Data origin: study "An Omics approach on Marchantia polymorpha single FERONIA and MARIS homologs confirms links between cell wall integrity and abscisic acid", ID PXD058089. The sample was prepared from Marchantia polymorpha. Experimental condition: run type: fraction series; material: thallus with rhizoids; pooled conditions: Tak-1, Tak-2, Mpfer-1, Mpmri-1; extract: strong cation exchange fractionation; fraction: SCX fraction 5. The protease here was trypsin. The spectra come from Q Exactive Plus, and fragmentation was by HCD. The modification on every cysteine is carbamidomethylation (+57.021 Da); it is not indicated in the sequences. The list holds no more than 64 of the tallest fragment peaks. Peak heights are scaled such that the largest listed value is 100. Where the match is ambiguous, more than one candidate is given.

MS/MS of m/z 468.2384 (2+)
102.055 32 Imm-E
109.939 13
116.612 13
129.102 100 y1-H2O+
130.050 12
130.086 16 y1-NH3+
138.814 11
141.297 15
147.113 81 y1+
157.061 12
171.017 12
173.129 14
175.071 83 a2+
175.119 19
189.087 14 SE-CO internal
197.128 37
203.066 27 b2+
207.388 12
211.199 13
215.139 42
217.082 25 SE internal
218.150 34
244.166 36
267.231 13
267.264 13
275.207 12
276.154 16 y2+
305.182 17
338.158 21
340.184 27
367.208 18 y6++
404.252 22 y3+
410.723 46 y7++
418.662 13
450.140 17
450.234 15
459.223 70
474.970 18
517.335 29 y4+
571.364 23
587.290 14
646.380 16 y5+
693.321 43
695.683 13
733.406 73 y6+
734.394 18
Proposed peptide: DSSELKEK 99%
Formula: C38H66N10O17; Precursor error: +1.6 ppm; Explained intensity: 48%; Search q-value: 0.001; Residues the ladder does not order: none